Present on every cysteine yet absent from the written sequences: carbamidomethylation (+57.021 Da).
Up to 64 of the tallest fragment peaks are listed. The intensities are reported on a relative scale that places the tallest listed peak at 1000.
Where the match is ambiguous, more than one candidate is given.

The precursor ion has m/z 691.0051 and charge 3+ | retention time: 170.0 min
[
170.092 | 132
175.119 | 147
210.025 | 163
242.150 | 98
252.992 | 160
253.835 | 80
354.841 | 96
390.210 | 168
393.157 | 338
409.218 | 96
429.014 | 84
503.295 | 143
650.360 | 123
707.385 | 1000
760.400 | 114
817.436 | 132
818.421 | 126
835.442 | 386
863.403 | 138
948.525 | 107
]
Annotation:
175.12  y1 +R
390.21  y3 +SQ
503.30  y4 +L
650.36  y5 +F
707.39  y6 +G
835.44  y7 +Q
948.53  y8 +L
393.16  b3 +NMF
863.40  b7
817.44  y7-H2O
818.42  y7-NH3
409.22  y7-H2O++
242.15  int(LQ)
What it could be: {"NMFIDELMELQGFLSQR": "almost certain"}
Molecular formula: C91H143N23O28S2 | Theoretical neutral mass: 2069.9914 Da | Error: +1.0 ppm | Share of listed intensity explained: 78% | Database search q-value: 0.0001 | Taxon: Nematostella vectensis

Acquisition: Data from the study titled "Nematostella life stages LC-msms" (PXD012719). Biological source: Nematostella vectensis. Protease: trypsin. MS2 spectra: HCD, acquired on Q Exactive.